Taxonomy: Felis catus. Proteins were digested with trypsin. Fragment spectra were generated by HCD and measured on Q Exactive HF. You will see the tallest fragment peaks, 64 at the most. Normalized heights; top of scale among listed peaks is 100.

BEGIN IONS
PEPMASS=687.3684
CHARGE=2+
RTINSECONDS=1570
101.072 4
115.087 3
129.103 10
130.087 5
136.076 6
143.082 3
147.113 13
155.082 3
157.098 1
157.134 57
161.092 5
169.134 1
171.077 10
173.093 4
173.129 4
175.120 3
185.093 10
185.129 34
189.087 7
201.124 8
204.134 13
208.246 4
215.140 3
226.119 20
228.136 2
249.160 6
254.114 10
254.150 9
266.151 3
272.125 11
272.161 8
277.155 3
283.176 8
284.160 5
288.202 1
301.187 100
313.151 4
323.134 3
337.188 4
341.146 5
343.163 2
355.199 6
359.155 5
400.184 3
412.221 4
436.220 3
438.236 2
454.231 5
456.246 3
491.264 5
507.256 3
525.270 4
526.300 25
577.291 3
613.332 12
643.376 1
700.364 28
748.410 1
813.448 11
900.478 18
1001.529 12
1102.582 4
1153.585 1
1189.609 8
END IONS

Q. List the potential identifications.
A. ALSTTSISSPQPGK, firm

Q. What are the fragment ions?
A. imm Q (101.072), y1-H2O (129.103), y1-NH3 (130.087), y1 (147.113), int. PG (155.082), int. SP-CO (157.098), a2 (157.134), int. ST-CO (161.092), int. ST-H2O (171.077), int. LS-CO (173.129), int. SP (185.093), b2 (185.129), int. ST (189.087), int. LS (201.124), y2 (204.134), int. PQ (226.119), int. SSP-H2O (254.114), b3-H2O (254.150), int. SSP (272.125), b3 (272.161), y3-H2O (283.176), y3-NH3 (284.160), y3 (301.187), int. SPQ (313.151), b4-H2O (355.199), int. SSPQ (400.184), y4-NH3 (412.221), b5-H2O (456.246), y5 (526.300), y6 (613.332), y7 (700.364), y8 (813.448), y9 (900.478), y10 (1001.529), y11 (1102.582), b12-NH3 (1153.585), y12 (1189.609)

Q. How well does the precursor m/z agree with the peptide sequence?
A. Against the calculated m/z of 687.3672, the error is +1.8 ppm.

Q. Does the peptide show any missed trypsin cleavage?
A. It has none.

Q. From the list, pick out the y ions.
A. y1, y2, y3, y5, y6, y7, y8, y9, y10, y11 and y12.